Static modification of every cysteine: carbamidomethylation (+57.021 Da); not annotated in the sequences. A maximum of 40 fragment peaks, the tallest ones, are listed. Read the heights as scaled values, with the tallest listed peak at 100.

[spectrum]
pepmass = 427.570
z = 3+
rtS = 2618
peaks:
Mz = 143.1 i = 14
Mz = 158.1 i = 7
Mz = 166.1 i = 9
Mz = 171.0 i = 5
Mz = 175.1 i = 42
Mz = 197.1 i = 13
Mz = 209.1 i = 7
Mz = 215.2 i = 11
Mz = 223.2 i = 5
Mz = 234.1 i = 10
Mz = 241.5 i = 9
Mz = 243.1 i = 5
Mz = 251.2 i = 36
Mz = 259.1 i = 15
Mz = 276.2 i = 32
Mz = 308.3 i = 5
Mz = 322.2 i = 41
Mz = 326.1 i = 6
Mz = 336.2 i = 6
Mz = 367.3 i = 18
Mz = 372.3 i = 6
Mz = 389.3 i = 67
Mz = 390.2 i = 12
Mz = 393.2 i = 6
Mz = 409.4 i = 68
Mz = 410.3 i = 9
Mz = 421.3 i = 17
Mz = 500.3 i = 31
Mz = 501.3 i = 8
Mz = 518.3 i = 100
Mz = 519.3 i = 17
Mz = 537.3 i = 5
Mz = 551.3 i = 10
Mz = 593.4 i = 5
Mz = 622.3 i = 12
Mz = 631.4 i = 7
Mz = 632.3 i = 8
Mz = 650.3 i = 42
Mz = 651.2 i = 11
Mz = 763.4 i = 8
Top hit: IHAVN[Deamidated]GGLELTR [95%]
PTMs: deamidation on N5
Chemical formula: C55H93N17O18
Bond coverage: 9 of 11
What each peak is:
158.1  y1-NH3+
175.1  y1+
223.2  a2+
234.1  b2-NH3+
251.2  b2+
259.1  y2-NH3+
276.2  y2+
322.2  b3+
326.1  b7++
372.3  y3-NH3+
389.3  y3+
390.2  y3+ iso1
393.2  a4+
421.3  b4+
500.3  y4-H2O+
518.3  y4+
593.4  b6+
631.4  y5+
632.3  b7-H2O+
650.3  b7+
651.2  b7+ iso1
763.4  b8+

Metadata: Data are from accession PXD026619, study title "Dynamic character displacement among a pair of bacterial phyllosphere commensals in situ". The study's record names Rhizobium sp. Leaf68 and Sphingomonas sp. Leaf257. Protease: trypsin. Instrument: Orbitrap Fusion (fragmentation by HCD). Expect fragment mass errors of up to 0.5 m/z.